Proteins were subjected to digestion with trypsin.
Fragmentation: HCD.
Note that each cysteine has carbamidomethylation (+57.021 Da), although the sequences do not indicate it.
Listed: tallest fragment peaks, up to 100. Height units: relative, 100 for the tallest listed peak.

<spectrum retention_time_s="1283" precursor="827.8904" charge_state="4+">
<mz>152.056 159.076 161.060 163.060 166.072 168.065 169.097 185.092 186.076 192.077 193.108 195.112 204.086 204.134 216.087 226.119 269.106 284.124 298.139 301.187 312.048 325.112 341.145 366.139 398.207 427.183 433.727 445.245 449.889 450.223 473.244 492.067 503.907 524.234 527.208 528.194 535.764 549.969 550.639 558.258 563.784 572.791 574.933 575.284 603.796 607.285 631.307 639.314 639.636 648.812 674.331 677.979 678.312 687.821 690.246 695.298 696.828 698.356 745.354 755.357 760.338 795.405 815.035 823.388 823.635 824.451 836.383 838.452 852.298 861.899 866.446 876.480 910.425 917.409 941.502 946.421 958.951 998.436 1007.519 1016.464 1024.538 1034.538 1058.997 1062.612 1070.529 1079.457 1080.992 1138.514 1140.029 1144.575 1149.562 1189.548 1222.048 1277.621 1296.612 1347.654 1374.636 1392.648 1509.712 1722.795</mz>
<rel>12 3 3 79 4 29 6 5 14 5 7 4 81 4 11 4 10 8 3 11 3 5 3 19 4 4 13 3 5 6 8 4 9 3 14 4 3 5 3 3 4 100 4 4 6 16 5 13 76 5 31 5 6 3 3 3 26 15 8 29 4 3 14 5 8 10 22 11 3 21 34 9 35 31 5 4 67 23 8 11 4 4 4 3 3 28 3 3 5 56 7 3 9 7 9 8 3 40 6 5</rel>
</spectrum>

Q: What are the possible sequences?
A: ASASRPQPAPADGADPPPAEEPEARPDGEGSPGK [99%]

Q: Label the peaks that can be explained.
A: 204.134: y2 +GK, 301.187: y3 +P, 631.307: y7, 1070.529: y11, 535.764: y11^2+, 1296.612: y13 +PE, 648.812: y13^2+, 1722.795: y17, 861.899: y17^2+, 574.933: y17^3+, 910.425: y18^2+ +P, 607.285: y18^3+, 958.951: y19^2+ +P, 639.636: y19^3+, 1016.464: y20^2+ +D, 677.979: y20^3+, 1222.048: y25^2+, 815.035: y25^3+, 159.076: b2 +AS, 473.244: b5 +ASR, 698.356: b7 +PQ, 795.405: b8 +P, 398.207: b8^2+, 866.446: b9 +A, 433.727: b9^2+, 1034.538: b11 +PA, 1149.562: b12 +D, 575.284: b12^2+, 603.796: b13^2+ +G, 1277.621: b14 +A, 639.314: b14^2+, 1392.648: b15 +D, 696.828: b15^2+, 745.354: b16^2+ +P, 1189.548: b13-NH3, 1374.636: b15-H2O, 687.821: b15-H2O^2+, 838.452: a9, 823.388: parent-H2O^4+, 823.635: parent-NH3^4+, 169.097: int PA, 185.092: int SP, 195.112: int PP, 226.119: int PQ, 284.124: int PAD, 298.139: int PAE, 341.145: int PADG, 427.183: int PAEE, 524.234: int PPAEE, 527.208: int PADGAD, 678.312: y20^3+ 13C